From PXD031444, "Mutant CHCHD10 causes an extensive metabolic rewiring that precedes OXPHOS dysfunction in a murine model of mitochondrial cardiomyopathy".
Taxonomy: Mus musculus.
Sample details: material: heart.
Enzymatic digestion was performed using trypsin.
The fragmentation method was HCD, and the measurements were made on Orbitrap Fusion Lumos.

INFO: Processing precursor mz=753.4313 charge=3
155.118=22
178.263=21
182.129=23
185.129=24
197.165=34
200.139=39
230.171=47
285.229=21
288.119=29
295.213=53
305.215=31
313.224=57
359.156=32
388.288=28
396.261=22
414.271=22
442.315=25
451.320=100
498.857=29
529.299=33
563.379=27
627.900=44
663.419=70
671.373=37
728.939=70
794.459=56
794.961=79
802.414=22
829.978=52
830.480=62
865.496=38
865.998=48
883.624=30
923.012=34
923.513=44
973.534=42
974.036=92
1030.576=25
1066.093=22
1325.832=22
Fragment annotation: y1 +K[+304.2071] 451.320, y2 +K[+304.2071] 883.624, y2++ 442.315, y3++ +L 498.857, y4++ +E 563.379, b2 +AI 185.129, intact tag 305.215
Putative peptide: AIESM[+15.9949]EQQLSELK[+304.2071]K[+304.2071] - tentative, 50%
Neutral mass: 2257.272 Da